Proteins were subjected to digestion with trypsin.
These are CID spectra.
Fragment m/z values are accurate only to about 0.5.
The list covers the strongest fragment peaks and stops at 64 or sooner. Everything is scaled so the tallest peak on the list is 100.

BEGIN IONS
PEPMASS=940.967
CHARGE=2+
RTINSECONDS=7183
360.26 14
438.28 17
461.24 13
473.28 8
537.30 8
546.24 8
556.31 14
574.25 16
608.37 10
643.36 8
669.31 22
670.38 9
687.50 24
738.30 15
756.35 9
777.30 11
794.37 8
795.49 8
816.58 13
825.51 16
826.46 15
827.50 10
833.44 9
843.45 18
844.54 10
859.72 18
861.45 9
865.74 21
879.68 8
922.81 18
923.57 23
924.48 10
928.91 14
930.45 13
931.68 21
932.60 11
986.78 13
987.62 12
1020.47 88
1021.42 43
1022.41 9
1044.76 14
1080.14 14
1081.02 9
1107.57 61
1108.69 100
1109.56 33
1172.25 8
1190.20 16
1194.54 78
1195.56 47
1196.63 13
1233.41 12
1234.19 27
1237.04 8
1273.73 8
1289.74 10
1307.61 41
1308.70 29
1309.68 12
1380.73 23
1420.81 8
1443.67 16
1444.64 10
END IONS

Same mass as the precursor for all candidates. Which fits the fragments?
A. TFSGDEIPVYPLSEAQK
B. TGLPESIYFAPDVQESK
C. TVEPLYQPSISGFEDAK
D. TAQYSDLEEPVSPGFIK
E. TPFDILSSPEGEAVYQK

E, namely TPFDILSSPEGEAVYQK.

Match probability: 99%
Peak assignments: 438.28: y3, 461.24: b4, 537.30: y4, 546.24: a5, 556.31: b5-H2O, 574.25: b5, 608.37: y5, 669.31: b6-H2O, 670.38: b6-H2O iso1, 687.50: b6, 756.35: b7-H2O, 794.37: y7, 843.45: b8-H2O, 844.54: b8-H2O iso1, 861.45: b8, 923.57: y8, 924.48: y8 iso1, 930.45: a9, 1020.47: y9, 1021.42: y9 iso1, 1107.57: y10, 1194.54: y11, 1195.56: y11 iso1, 1273.73: b12, 1307.61: y12, 1308.70: y12 iso1, 1420.81: y13, 1443.67: b14, 1444.64: b14 iso1